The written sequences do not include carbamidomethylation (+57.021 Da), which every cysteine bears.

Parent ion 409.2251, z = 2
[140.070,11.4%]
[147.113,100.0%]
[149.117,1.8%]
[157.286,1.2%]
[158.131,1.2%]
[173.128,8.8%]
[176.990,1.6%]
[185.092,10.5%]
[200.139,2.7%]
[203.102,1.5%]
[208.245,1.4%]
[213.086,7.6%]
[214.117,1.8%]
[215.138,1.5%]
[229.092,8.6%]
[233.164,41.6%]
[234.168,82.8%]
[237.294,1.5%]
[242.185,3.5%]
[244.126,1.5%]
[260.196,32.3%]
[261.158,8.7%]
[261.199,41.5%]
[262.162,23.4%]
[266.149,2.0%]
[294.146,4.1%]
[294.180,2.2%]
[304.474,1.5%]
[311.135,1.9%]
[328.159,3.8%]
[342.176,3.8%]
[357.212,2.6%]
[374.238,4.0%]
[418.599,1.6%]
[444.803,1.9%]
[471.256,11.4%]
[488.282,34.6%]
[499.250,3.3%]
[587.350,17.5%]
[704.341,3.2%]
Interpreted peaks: 147.113 (y(1)); 203.102 (a(2)); 213.086 (b(2)-H2O); 214.117 (internal VN); 229.092 (internal NN); 242.185 (y(2)-H2O); 260.196 (y(2)); 294.180 (y(5)++); 328.159 (internal VNN); 342.176 (internal NNL); 357.212 (y(3)-NH3); 374.238 (y(3)); 471.256 (y(4)-NH3); 488.282 (y(4)); 587.350 (y(5))
Match: ETVNNLK, probability 0.99
Formula: C34H60N10O13
Theoretical neutral mass: 816.4341 Da
Error: +1.9 ppm
Bonds covered: 5 of 6
Species: Bdellovibrio bacteriovorus
Stretches of unproven order: E1-T2

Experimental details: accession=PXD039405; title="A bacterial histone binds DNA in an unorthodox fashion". Recorded for this sample: organism: Bdellovibrio bacteriovorus; material: cells; extract: whole cell extract; method: Q Exactive, HCD, 120 min gradient. The sample was digested using trypsin. The spectra were recorded with HCD fragmentation.